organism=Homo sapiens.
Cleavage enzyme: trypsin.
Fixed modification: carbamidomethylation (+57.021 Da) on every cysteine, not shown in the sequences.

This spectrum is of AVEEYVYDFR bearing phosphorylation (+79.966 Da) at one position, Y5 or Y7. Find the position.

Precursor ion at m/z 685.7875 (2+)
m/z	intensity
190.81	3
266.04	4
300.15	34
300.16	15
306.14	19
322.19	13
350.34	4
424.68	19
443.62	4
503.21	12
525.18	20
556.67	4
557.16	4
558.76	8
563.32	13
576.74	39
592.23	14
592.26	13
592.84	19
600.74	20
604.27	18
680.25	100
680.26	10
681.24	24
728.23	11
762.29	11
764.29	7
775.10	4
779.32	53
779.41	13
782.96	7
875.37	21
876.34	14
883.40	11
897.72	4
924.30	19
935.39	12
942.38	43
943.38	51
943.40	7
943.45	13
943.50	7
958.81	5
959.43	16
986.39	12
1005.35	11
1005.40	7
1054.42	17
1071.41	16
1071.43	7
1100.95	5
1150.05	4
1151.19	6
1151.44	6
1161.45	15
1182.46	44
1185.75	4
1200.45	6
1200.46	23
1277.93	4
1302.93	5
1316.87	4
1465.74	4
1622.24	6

Placement on Y7 fits b5 at 592.26, y4 at 680.25 and y5 at 779.32; placement on Y5 does not. The residue carrying it is Y7: AVEEYVY[Phospho]DFR.

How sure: firm, 99%
Fragment annotation:
ion	m/z
b3	300.15
y2	322.19
y8-NH3 2+	592.23
b5	592.26
y8 2+	600.74
y4	680.25
y5-NH3	762.29
y5	779.32
y6	942.38
y6 M+1	943.38
y7	1071.43
y8-H2O	1182.46
y8	1200.46